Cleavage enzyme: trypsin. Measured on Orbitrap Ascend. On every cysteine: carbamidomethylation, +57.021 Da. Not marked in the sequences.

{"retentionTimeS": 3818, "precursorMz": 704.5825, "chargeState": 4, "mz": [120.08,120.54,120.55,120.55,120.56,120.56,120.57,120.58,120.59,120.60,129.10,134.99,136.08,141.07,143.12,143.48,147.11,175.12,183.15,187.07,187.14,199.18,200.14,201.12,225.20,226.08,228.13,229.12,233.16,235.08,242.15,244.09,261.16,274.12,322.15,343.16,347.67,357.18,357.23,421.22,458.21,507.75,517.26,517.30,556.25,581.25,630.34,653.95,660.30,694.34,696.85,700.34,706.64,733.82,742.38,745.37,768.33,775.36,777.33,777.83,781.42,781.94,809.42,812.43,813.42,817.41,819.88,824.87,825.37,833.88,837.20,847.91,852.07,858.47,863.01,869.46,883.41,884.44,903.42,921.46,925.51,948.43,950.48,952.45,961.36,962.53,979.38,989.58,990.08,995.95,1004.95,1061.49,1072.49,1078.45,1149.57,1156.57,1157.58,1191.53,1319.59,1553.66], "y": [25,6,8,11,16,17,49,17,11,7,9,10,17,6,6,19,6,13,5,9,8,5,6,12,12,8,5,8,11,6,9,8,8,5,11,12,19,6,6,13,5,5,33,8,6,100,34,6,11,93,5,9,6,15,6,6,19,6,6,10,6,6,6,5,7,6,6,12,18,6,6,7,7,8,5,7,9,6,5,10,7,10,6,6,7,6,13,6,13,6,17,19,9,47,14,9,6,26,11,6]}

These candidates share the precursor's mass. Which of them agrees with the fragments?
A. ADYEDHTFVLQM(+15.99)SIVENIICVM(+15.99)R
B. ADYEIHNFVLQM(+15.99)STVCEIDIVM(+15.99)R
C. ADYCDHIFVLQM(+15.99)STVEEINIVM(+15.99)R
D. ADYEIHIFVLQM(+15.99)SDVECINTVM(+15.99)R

The peptide is ADYEDHTFVLQM(+15.99)SIVENIICVM(+15.99)R (A). Matches among the b and y ions: 21 for A, 4 for B, 4 for C and 4 for D.

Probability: 99%
Marked peaks: immonium F at 120.08 | immonium Y at 136.08 | y1+ at 175.12 | b2+ at 187.07 | internal NI-CO at 200.14 | internal SI at 201.12 | internal EN-H2O at 226.08 | internal NI at 228.13 | internal VE at 229.12 | internal M(+15.99)S at 235.08 | internal LQ at 242.15 | internal EN at 244.09 | internal IC at 274.12 | y2+ at 322.15 | internal VEN at 343.16 | y5++ at 347.67 | internal ENI at 357.18 | y3-CH4SO+ at 357.23 | y3+ at 421.22 | y4-CH4SO+ at 517.26 | y4+ at 581.25 | y5-CH4SO+ at 630.34 | b11++ at 660.30 | y5+ at 694.34 | b12++ at 733.82 | b13-H2O++ at 768.33 | b13++ at 777.33 | b13++ isotope at 777.83 | b14-H2O++ at 824.87 | b14-H2O++ isotope at 825.37 | b14++ at 833.88 | b15++ at 883.41 | y7+ at 921.46 | b8-H2O+ at 961.36 | b8+ at 979.38 | b17-H2O++ at 995.95 | b17++ at 1004.95 | b18++ at 1061.49 | b9+ at 1078.45 | y9+ at 1149.57 | b10+ at 1191.53 | b11+ at 1319.59 | b13+ at 1553.66